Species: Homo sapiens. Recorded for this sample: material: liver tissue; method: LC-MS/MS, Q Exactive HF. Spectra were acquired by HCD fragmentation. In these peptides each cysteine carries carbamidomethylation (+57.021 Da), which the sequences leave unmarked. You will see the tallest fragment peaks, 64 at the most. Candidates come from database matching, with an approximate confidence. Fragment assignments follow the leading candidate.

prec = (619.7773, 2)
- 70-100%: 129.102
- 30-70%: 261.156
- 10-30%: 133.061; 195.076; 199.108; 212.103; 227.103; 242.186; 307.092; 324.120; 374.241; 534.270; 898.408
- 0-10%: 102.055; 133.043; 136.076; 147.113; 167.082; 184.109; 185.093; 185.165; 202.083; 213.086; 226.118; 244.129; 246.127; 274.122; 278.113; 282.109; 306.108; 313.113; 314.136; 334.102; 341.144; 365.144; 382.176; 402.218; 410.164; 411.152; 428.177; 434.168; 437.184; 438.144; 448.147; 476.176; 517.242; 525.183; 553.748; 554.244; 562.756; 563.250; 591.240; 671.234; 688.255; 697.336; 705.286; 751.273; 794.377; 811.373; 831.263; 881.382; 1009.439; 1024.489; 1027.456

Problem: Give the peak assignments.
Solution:
| m/z | ion |
|---|---|
| 133.061 | y1 +N |
| 261.156 | y2 +K |
| 374.241 | y3 +L |
| 534.270 | y4 +C |
| 697.336 | y5 +Y |
| 811.373 | y6 +N |
| 898.408 | y7 +S |
| 1027.456 | y8 +E |
| 562.756 | y9^2 +P |
| 212.103 | b2 +NP |
| 341.144 | b3 +E |
| 428.177 | b4 +S |
| 705.286 | b6 +NY |
| 553.748 | b9^2 +CLK |
| 244.129 | y2-NH3 |
| 517.242 | y4-NH3 |
| 881.382 | y7-NH3 |
| 1009.439 | y8-H2O |
| 554.244 | y9-NH3^2 |
| 195.076 | b2-NH3 |
| 324.120 | b3-NH3 |
| 410.164 | b4-H2O |
| 411.152 | b4-NH3 |
| 688.255 | b6-NH3 |
| 184.109 | a2 |
| 199.108 | internal-PE-CO |
| 202.083 | internal-SN |
| 227.103 | internal-PE |
| 242.186 | internal-LK |
| 246.127 | internal-CL-CO |
| 274.122 | internal-CL |
| 278.113 | internal-NY |
| 314.136 | internal-PES |
| 365.144 | internal-SNY |
| 402.218 | internal-CLK |
| 437.184 | internal-YCL |
| 438.144 | internal-NYC |
| 591.240 | internal-PESNY |
| 751.273 | internal-PESNYC |
| 102.055 | immonium E |
| 133.043 | immonium C(cam) |
| 136.076 | immonium Y |

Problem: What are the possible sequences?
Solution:
#1 NPESNYCLKN (prob. 99%)

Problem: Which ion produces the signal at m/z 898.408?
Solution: The ion y7 gives the peak at m/z 898.408; it corresponds to the last 7 residues (SNYCLKN), charge 1+.